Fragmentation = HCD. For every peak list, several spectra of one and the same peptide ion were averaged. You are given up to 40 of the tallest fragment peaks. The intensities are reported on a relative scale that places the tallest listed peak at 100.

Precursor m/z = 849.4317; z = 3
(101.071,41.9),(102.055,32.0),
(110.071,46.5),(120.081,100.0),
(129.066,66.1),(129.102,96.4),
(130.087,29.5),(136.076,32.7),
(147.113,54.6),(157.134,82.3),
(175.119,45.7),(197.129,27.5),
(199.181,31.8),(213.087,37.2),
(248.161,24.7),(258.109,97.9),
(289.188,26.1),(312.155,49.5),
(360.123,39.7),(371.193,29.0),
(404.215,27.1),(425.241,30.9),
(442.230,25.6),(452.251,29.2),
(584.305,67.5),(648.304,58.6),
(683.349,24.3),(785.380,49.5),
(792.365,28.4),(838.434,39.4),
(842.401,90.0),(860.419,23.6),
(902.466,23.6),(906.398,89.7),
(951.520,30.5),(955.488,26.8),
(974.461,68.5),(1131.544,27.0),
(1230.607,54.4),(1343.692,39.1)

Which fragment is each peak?
immonium F 120.08 | b3 258.11 | y1-H2O 129.10 | y10-CH4SO 842.40 | y10 906.40 | y6-CH4SO 584.31 | b2 129.07 | y6 648.30 | y1 147.11 | b12 1230.61 | int(PDV) 312.16 | y9-CH4SO 785.38 | a2 101.07 | int(PM[+15.9949]D) 360.12 | b13 1343.69 | int(PD) 213.09 | immonium E 102.06 | int(PDVI) 425.24 | y1-NH3 130.09 | b4 371.19 | y8 792.37 | y4 404.22 | b11 1131.54 | y11-CH4SO 955.49 | y3 289.19 | b5 442.23

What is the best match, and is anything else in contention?
GAELAN[+0.9840]SFKPDVIIALGGGSPM[+15.9949]DAAK
Certainty: firm
Could also be: none

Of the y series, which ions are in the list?
y1, y3, y4, y6, y8 and y10.

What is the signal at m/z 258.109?
At m/z 258.109: b3, corresponding to the first 3 residues (GAE), charge 1+.

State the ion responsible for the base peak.
m/z 120.081 is due to immonium F, that is, the immonium ion of phenylalanine.

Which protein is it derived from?
Bifunctional aldehyde-alcohol dehydrogenase AdhE (adhE, P0A9Q7), residues 528 to 553.